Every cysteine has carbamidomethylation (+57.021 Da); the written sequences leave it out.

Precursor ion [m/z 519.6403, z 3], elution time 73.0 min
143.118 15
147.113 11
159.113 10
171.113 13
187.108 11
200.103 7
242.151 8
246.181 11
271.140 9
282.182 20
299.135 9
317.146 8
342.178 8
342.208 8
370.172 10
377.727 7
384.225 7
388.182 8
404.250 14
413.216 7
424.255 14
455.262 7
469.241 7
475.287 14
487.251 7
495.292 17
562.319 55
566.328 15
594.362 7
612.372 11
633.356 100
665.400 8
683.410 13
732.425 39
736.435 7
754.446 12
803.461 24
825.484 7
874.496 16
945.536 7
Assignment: VSILGAAAAAVASASAVK [near certain, 99%]
Modifications: none
Calculated mass: 1555.8934 Da
Precursor error: +3.7 ppm
Explained intensity: 78%
Cleavages seen: 12 of 17
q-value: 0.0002
Peaks accounted for:
143.12  int LG-CO
147.11  y1+
159.11  y3++
171.11  int LG
187.11  b2+
200.10  int GAA
242.15  int LGA
246.18  y2+
271.14  int GAAA
282.18  b3-H2O+
317.15  int ASAS
404.25  y4+
475.29  y5+
562.32  y6+
594.36  b7-H2O+
612.37  b7+
633.36  y7+
665.40  b8-H2O+
683.41  b8+
732.43  y8+
736.44  b9-H2O+
754.45  b9+
803.46  y9+
825.48  b10+
874.50  y10+
945.54  y11+

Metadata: The proteins underwent trypsin digestion. Recorded with HCD fragmentation (instrument: Orbitrap Exploris 480).